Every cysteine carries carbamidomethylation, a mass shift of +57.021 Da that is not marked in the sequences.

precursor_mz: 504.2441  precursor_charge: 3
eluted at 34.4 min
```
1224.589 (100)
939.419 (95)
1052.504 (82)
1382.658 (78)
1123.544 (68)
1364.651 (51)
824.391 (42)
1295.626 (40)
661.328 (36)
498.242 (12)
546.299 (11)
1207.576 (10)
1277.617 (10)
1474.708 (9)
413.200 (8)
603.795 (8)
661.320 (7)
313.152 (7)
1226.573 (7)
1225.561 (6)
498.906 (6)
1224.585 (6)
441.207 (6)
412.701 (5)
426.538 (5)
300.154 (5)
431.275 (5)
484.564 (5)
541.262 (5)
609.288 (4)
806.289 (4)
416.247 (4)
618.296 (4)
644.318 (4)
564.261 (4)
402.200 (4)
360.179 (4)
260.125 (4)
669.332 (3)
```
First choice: GASATALDYDDQKR (99%)
Mods: none | Mass error: +3.0 ppm | Bonds covered: 10 of 13 | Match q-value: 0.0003 | Order taken from the database: G1-A2, Q12-R14
Interpreted peaks:
431.275  y3 +QKR
546.299  y4 +D
661.328  y5 +D
824.391  y6 +Y
412.701  y6²⁺
939.419  y7 +D
1052.504  y8 +L
1123.544  y9 +A
1224.585  y10 +T
1295.626  y11 +A
1382.658  y12 +S
603.795  y10-H2O²⁺
1277.617  y11-H2O
1364.651  y12-H2O
441.207  b6-H2O
498.242  prec-H2O³⁺
260.125  internal SAT
300.154  internal ALD

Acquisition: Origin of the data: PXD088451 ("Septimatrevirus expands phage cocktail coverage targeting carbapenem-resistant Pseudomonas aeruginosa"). Cleaved with trypsin. The mass spectrometer used for acquisition was timsTOF HT.